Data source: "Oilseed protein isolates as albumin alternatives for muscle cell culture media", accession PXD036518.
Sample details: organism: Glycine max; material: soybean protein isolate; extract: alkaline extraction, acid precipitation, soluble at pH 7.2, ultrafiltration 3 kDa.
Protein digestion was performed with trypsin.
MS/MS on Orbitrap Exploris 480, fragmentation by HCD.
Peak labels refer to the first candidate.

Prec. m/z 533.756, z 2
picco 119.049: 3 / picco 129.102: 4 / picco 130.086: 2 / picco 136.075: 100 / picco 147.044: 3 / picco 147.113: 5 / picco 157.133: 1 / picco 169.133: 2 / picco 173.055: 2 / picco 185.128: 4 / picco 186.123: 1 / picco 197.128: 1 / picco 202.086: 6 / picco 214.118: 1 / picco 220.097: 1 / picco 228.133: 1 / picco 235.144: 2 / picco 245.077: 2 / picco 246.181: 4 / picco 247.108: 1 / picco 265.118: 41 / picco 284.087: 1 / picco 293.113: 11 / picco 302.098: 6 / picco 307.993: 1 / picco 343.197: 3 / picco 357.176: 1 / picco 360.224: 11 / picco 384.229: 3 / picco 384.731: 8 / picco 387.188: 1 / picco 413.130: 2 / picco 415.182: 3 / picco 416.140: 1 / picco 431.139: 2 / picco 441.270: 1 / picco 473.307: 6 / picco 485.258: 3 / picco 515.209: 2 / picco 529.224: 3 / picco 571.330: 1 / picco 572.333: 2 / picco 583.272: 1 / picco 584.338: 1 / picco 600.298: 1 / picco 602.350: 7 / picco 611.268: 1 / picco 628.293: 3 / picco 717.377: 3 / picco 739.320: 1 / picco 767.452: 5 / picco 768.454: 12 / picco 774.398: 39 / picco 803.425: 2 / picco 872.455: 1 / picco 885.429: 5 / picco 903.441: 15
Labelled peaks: y1 = 147.113 | y2 = 246.181 | y3 = 360.224 | y4 = 473.307 | y5 = 602.350 | y6 = 717.377 | y7 = 774.398 | y8 = 903.441 | b2 = 293.113 | y1-H2O = 129.102 | y1-NH3 = 130.086 | y3-NH3 = 343.197 | y5-H2O = 584.338 | y8-H2O = 885.429 | a2 = 265.118 | int GD = 173.055 | int NV-CO = 186.123 | int NV = 214.118 | int IN = 228.133 | int DE = 245.077 | int EGD-H2O = 284.087 | int EGD = 302.098 | int EIN = 357.176 | int GDEI = 415.182 | int EGDE = 431.139 | imm(Y) = 136.075
Matches:
  YEGDEINVK [99%]
Modified residues: none; Chemical formula: C46H71N11O18; Calculated mass: 1065.4979 Da; Matched intensity: 77%; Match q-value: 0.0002; Measured neutral mass: 1065.497 Da